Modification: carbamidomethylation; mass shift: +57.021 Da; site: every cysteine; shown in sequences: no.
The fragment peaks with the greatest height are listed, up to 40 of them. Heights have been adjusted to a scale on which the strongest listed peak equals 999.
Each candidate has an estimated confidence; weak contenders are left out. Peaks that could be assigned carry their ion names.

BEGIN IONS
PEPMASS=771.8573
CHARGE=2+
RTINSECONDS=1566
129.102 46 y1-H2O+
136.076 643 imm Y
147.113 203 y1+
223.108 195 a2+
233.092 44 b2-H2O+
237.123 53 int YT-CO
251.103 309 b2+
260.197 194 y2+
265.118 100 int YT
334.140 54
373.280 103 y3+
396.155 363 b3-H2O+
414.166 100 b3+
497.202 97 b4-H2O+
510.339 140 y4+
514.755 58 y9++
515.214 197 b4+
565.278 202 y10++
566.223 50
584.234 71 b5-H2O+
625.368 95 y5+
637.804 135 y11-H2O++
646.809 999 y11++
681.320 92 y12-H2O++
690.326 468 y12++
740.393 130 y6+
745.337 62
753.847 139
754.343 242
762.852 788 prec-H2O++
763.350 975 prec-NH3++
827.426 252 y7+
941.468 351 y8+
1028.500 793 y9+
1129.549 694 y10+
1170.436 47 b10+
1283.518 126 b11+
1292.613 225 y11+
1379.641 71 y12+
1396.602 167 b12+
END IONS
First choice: YSYTSNSDDHLLK
Assignment confidence: confident, 99%
Alternative assignments: n/a
Modified residues: none; Chemical formula: C67H99N17O25; Calculated monoisotopic mass: 1541.6998 Da; Intensity explained: 95%; Order not fixed by the main ion series: none

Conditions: Sample conditions: run type: standard. Fragmented by HCD. Origin: chemical peptide synthesis.